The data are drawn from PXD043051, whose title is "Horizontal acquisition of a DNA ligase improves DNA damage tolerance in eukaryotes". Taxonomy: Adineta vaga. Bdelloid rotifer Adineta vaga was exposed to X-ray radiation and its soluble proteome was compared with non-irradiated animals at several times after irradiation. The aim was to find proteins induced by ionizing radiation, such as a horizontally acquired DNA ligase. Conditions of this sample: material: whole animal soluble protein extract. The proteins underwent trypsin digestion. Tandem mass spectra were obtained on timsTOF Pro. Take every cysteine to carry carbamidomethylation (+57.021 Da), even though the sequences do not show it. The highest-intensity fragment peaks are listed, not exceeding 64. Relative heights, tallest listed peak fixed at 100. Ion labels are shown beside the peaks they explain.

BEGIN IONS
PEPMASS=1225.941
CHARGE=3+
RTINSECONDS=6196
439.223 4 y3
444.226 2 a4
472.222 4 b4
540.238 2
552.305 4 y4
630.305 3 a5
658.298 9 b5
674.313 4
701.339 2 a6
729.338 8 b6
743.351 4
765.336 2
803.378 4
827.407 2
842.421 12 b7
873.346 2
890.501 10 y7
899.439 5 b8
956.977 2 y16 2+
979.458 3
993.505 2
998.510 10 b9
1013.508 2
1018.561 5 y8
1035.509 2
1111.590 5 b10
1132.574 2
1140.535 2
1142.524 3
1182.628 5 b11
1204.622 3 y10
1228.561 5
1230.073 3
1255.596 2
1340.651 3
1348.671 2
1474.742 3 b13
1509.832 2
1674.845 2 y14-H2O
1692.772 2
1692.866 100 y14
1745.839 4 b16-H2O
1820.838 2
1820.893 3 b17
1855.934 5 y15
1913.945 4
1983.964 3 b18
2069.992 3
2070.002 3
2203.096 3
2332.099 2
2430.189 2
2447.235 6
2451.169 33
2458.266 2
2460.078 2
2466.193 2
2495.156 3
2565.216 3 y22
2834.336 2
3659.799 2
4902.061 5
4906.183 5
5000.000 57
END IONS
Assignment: AVDWWALGVLAYEMSAGYPPFFADQPIQIYEK - 99%
Mods: none; Monoisotopic mass: 3674.7796 Da; Intensity explained: 53%; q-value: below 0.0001; Neutral mass: 3674.801 Da; Residues whose order the peaks leave open: A1-W4, Y12-E13, M14-A16, P19-F22, A23-D24, P26-Q28, Y30-K32